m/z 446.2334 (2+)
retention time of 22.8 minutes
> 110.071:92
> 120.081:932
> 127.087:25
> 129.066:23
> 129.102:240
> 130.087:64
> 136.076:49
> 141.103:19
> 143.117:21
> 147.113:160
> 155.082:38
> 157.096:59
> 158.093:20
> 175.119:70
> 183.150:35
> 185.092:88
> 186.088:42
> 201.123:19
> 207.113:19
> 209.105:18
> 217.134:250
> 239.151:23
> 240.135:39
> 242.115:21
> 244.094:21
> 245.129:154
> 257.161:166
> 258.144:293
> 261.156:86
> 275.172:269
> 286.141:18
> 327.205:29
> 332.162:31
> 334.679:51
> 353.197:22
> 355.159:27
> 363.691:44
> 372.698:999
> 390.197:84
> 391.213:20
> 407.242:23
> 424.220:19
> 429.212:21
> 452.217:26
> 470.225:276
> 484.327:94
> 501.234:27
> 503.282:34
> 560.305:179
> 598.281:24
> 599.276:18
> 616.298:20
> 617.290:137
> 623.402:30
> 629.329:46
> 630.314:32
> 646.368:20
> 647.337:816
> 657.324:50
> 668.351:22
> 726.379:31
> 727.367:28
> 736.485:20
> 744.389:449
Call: FPSGLDQK
Match confidence: 99%
Formula: C40H62N10O13 | Monoisotopic mass: 890.4498 Da | Share of listed intensity explained: 83% | Backbone bonds with an ion: 7 of 7 | Neutral mass: 890.452 Da
Interpreted peaks: 147.113 y1 +K, 275.172 y2 +Q, 390.197 y3 +D, 503.282 y4 +L, 560.305 y5 +G, 647.337 y6 +S, 744.389 y7 +P, 372.698 y7²⁺, 245.129 b2 +FP, 332.162 b3 +S, 617.290 b6 +GLD, 129.102 y1-H2O, 130.087 y1-NH3, 257.161 y2-H2O, 258.144 y2-NH3, 629.329 y6-H2O, 630.314 y6-NH3, 726.379 y7-H2O, 727.367 y7-NH3, 363.691 y7-H2O²⁺, 217.134 a2, 157.096 internal PS-CO, 185.092 internal PS, 242.115 internal PSG, 244.094 internal DQ, 286.141 internal GLD, 470.225 internal PSGLD, 598.281 internal PSGLDQ, 120.081 immonium F

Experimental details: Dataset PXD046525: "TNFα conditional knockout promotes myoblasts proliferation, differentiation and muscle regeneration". This one is from Mus musculus. Sample conditions: material: primary myoblasts; genotype: floxed control (Tnf flox); time: 2 days differentiation; extract: cytoplasmic protein fraction. The protein sample was treated with trypsin for digestion. Mass spectrometer Orbitrap Exploris 480, fragmentation HCD.